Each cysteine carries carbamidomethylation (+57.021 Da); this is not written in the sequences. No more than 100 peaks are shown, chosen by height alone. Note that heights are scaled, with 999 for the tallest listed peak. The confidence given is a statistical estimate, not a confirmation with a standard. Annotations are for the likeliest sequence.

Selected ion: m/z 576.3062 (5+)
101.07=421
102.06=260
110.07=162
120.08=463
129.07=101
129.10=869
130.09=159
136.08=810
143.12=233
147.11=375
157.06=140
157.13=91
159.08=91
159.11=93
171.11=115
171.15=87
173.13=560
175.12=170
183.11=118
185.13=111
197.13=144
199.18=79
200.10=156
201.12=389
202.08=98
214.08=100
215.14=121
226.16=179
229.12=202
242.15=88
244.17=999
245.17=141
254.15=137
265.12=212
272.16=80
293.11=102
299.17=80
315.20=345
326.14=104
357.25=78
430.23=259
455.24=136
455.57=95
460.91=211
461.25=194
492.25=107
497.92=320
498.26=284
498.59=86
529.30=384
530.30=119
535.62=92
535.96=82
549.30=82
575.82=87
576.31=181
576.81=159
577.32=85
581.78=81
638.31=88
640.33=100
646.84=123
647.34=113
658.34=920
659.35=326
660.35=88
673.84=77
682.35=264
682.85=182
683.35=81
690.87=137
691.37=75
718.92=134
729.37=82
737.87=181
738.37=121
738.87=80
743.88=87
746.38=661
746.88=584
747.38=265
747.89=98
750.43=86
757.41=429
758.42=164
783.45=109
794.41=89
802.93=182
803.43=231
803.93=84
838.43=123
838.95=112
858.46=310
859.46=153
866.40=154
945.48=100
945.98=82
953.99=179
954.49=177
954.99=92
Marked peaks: 147.11 = y1 +K, 244.17 = y2 +P, 315.20 = y3 +A, 430.23 = y4 +D, 529.30 = y5 +V, 658.34 = y6 +E, 757.41 = y7 +V, 858.46 = y8 +T, 866.40 = b7, 646.84 = b11²⁺, 682.35 = b12²⁺ +A, 455.24 = b12³⁺, 746.38 = b13²⁺ +Q, 497.92 = b13³⁺, 802.93 = b14²⁺ +I, 535.62 = b14³⁺, 953.99 = b18²⁺, 129.10 = y1-H2O, 130.09 = y1-NH3, 226.16 = y2-H2O, 640.33 = y6-H2O, 549.30 = y11-H2O²⁺, 673.84 = b12-NH3²⁺, 737.87 = b13-NH3²⁺, 794.41 = b14-NH3²⁺, 945.48 = b18-NH3²⁺, 143.12 = int GL-CO, 157.13 = int IA-CO, 159.08 = int AS, 171.11 = int GL, 173.13 = int TV-CO, 183.11 = int TV-H2O, 185.13 = int IA, 197.13 = int LT-H2O, 200.10 = int QA, 201.12 = int TV, 215.14 = int LT, 229.12 = int EV, 242.15 = int LQ, 299.17 = int GLQ, 101.07 = imm(Q), 102.06 = imm(E), 110.07 = imm(H), 245.17 = y2 isotope, 455.57 = b12³⁺ isotope, 498.26 = b13³⁺ isotope, 498.59 = b13³⁺ 2nd isotope, 530.30 = y5 isotope, 535.96 = b14³⁺ isotope, 647.34 = b11²⁺ isotope, 659.35 = y6 isotope, 660.35 = y6 2nd isotope, 682.85 = b12²⁺ isotope, 683.35 = b12²⁺ 2nd isotope, 738.37 = b13-NH3²⁺ isotope, 738.87 = b13-NH3²⁺ 2nd isotope, 746.88 = b13²⁺ isotope, 747.38 = b13²⁺ 2nd isotope, 747.89 = b13²⁺ 3rd isotope, 758.42 = y7 isotope, 803.43 = b14²⁺ isotope, 803.93 = b14²⁺ 2nd isotope, 859.46 = y8 isotope, 945.98 = b18-NH3²⁺ isotope, 954.49 = b18²⁺ isotope, 954.99 = b18²⁺ 2nd isotope
Ranking: {"KNHEEEVKGLQAQIASSGLTVEVDAPK": "99%"}
Formula: C123H205N35O44; Share of listed intensity explained: 75%; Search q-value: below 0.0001

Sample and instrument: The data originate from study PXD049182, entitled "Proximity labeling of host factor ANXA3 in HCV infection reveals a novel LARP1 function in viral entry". The digest was prepared with trypsin. Data were collected with HCD fragmentation on Q Exactive.